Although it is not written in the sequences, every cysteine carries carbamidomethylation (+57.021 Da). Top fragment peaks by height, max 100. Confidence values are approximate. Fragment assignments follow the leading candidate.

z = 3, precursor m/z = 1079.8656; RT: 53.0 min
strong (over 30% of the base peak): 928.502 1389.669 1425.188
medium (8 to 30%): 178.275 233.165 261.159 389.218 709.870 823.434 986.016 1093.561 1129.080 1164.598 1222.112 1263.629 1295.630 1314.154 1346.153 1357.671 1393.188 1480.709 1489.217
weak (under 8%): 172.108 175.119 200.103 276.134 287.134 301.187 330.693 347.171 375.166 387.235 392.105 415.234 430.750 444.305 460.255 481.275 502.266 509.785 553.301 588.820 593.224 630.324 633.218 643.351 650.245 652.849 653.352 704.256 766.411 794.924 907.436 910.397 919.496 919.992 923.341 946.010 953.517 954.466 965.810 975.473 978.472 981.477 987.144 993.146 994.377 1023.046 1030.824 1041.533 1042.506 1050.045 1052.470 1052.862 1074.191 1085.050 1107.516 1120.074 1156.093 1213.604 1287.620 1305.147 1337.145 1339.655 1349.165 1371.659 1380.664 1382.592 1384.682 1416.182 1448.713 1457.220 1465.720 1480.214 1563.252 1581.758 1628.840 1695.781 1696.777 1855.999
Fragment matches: 175.12: y1 +R, 444.31: y3 +IR, 330.69: y5^2+ +SE, 387.24: y6^2+ +L, 430.75: y7^2+ +S, 481.28: y8^2+ +T, 509.79: y9^2+ +G, 553.30: y10^2+ +S, 588.82: y11^2+ +A, 652.85: y12^2+ +Q, 709.87: y13^2+ +N, 766.41: y14^2+ +L, 794.92: y15^2+ +G, 823.43: y16^2+ +G, 1856.00: y18 +PI, 928.50: y18^2+, 986.02: y19^2+ +D, 1050.05: y20^2+ +Q, 1093.56: y21^2+ +S, 1129.08: y22^2+ +A, 1164.60: y23^2+ +A, 1222.11: y24^2+ +D, 1295.63: y25^2+ +M(+15.99), 1346.15: y26^2+ +T, 1389.67: y27^2+ +S, 1425.19: y28^2+ +A, 1489.22: y29^2+ +Q, 993.15: y29^3+, 261.16: b2 +LF, 389.22: b3 +Q, 460.26: b4 +A, 910.40: b8, 1052.47: b10 +AA, 1382.59: b13 +SQD, 643.35: y5-NH3, 1628.84: y16-NH3, 919.50: y18-H2O^2+, 919.99: y18-NH3^2+, 1041.53: y20-NH3^2+, 1085.05: y21-NH3^2+, 1120.07: y22-H2O^2+, 1156.09: y23-NH3^2+, 1213.60: y24-NH3^2+, 1263.63: y25-CH4SO^2+, 1314.15: y26-CH4SO^2+, 1337.15: y26-H2O^2+, 1357.67: y27-CH4SO^2+, 1380.66: y27-H2O^2+, 1393.19: y28-CH4SO^2+, 1416.18: y28-H2O^2+, 1457.22: y29-CH4SO^2+, 1480.21: y29-H2O^2+, 1480.71: y29-NH3^2+, 630.32: b6-H2O, 233.17: a2, 1074.19: parent-NH3^3+, 172.11: int. QA-CO, 200.10: int. QA, 276.13: int. FQ, 287.13: int. QAS, 347.17: int. FQA, 653.35: y12^2+ 13C
Putative peptide: LFQASTM(+15.99)DAASQDPIGGLNQASGTSLSEIRR (confidence 99%)
Mods: oxidation on M7
Calculated monoisotopic mass: 3236.5732 Da
Precursor mass error: +0.6 ppm
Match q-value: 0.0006
Source protein: Minichromosome maintenance protein 5 (MCM5, P29496)
Order not fixed by the main ion series: L1-F2, P14-I15, S27-E28, I29-R30

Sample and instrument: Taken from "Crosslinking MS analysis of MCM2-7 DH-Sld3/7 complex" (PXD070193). The biological source of the sample is Saccharomyces cerevisiae. Sample conditions: run type: fraction series; material: purified MCM2-7 double hexamer-Sld3/Sld7 protein complex; treatment: BS3 crosslinking; dose: 5 mM BS3; extract: tryptic peptides, size exclusion enriched crosslinked peptides; fraction: SEC fraction 8. The peptides result from digestion with trypsin. Instrument of acquisition: Orbitrap Fusion Lumos.